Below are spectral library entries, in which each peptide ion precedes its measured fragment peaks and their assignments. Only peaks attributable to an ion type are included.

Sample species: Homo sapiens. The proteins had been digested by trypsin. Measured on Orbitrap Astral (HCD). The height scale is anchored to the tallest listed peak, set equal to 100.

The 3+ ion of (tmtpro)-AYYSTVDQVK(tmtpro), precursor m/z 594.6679
136.075 Th, 66 [Imm-Y]
187.107 Th, 11 [internal VD-CO]
201.125 Th, 5 [internal TV]
215.103 Th, 10 [internal VD]
244.092 Th, 11 [internal DQ]
275.698 Th, 7 [y2^2]
305.215 Th, 13 [cleaved tag]
376.251 Th, 18 [b1]
388.724 Th, 5 [y4-NH3^2]
451.319 Th, 100 [y1]
539.311 Th, 85 [b2]
550.388 Th, 26 [y2]
661.417 Th, 16 [y3-NH3]
674.383 Th, 5 [a3]
678.442 Th, 8 [y3]
702.376 Th, 24 [b3]
771.395 Th, 32 [b4-H2O]
789.408 Th, 33 [b4]
793.473 Th, 14 [y4]
872.441 Th, 36 [b5-H2O]
890.460 Th, 20 [b5]
1104.549 Th, 11 [b7]
Estimated confidence: confident

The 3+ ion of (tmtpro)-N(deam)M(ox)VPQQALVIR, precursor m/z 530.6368
158.092 Th, 14 [y1-NH3]
175.119 Th, 27 [y1]
198.122 Th, 11 [internal PQ-CO]
226.118 Th, 38 [internal PQ]
354.179 Th, 19 [internal PQQ]
370.243 Th, 10 [y3-NH3]
387.273 Th, 14 [y3]
420.240 Th, 62 [b1]
454.276 Th, 15 [y8-NH3^2]
500.357 Th, 18 [y4]
503.277 Th, 21 [b2-CH4SO]
524.968 Th, 11 [parent-NH3^3]
567.277 Th, 100 [b2]
571.390 Th, 28 [y5]
638.348 Th, 31 [a3]
666.352 Th, 57 [b3]
682.422 Th, 23 [y6-NH3]
699.449 Th, 85 [y6]
810.482 Th, 22 [y7-NH3]
827.513 Th, 16 [y7]
891.453 Th, 15 [b5]
924.557 Th, 88 [y8]
Estimated confidence: confident

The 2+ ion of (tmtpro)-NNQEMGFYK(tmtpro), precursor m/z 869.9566
305.214 Th, 36 [cleaved tag]
419.261 Th, 49 [b1]
451.318 Th, 100 [y1]
533.298 Th, 35 [b2]
614.386 Th, 35 [y2]
661.361 Th, 24 [b3]
790.402 Th, 33 [b4]
904.419 Th, 21 [b5-NH3]
921.437 Th, 30 [b5]
949.511 Th, 15 [y5]
Estimated confidence: confident